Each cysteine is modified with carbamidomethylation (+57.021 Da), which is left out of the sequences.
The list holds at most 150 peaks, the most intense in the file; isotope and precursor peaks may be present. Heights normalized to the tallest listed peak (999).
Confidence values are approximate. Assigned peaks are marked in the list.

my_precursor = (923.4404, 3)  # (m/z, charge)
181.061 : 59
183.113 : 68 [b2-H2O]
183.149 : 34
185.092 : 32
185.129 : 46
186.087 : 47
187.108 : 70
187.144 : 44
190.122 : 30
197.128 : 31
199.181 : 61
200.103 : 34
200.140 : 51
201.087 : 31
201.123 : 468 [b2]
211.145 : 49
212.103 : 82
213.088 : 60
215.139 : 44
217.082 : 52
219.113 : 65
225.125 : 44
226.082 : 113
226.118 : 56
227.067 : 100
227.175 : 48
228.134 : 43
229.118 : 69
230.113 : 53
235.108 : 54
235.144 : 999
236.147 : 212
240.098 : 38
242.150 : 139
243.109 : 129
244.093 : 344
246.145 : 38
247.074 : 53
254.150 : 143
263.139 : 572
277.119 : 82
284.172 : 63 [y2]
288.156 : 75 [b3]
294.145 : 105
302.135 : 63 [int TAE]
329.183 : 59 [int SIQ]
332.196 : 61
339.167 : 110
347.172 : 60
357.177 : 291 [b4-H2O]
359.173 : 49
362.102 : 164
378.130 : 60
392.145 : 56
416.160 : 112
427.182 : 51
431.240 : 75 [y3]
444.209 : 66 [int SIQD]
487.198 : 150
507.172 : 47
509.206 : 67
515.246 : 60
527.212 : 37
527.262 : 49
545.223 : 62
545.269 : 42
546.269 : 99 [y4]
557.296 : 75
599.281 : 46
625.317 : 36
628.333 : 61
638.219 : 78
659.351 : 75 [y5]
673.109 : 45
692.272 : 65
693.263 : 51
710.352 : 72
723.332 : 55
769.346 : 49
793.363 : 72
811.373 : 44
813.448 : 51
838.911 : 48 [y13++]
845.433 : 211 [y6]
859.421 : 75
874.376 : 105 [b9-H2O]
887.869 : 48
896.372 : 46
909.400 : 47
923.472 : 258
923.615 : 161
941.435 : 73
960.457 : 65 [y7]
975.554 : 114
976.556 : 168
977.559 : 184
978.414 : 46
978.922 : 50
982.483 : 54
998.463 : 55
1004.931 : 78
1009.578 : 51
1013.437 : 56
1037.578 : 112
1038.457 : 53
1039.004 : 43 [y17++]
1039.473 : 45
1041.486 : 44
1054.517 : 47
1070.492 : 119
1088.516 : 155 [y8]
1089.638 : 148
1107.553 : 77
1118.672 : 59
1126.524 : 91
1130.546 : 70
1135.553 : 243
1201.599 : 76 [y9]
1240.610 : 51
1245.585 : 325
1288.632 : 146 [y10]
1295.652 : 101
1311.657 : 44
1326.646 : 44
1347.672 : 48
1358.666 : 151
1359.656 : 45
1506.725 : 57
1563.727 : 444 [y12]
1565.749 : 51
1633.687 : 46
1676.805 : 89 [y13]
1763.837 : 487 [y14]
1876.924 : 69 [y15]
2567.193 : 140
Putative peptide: TVSSDTTAEISLGW(diox)SIQDWIDFHK
Estimated probability: 0.90
Other possibilities: none
Modified residues: dioxidation on W14
Monoisotopic mass: 2767.2977 Da
Bonds covered: 16 of 23
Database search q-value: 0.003
Protein's organism: Saccharomyces cerevisiae
Order taken from the database: T1-V2, S4-T7, A8-E9, G13-W14, H23-K24

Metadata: Sampled organism(s): Saccharomyces cerevisiae. The study asks whether structural motifs in yeast nucleoporins drive co-translational assembly of nuclear pore subcomplexes. Quantitative mass spectrometry of StrepII-tagged Nsp1 pull-downs compared complex composition between Nup57 wild-type and Nup57 mutant strains (alpha-beta domain deletion and CCS1 chimeras with Nup82). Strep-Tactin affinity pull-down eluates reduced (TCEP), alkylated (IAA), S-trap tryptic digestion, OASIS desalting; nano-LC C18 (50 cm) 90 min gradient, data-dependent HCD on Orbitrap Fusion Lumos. Conditions of this sample: material: affinity pull-down eluate. Proteolytic enzyme: trypsin. Recorded on Orbitrap Fusion Lumos. Charge deconvolution was applied to those fragments whose charge was readable.